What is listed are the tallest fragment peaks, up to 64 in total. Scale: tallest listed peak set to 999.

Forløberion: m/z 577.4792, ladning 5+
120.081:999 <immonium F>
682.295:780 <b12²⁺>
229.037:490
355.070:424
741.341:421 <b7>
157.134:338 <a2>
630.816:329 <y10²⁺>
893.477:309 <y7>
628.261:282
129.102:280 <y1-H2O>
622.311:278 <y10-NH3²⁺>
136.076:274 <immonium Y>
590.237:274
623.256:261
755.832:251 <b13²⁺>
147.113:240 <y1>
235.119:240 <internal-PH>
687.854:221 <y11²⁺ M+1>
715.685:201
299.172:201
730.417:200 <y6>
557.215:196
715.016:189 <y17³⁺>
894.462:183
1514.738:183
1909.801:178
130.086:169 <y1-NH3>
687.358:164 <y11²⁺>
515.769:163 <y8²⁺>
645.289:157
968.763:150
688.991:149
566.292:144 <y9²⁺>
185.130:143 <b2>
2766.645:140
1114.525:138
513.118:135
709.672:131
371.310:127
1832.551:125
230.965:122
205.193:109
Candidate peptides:
* LATDKN[Ammonia-loss]DPHLC[Carbamidomethyl]DFIETHYLNEQVK, long shot, 35%

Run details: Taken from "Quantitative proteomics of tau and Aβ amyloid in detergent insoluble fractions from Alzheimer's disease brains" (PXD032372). The specimen is from Homo sapiens. Recorded for this sample: material: frontal cortex; clinical group: Alzheimer's disease. Peptides were produced with trypsin as the protease. MS instrument: Orbitrap Eclipse | fragmentation: HCD.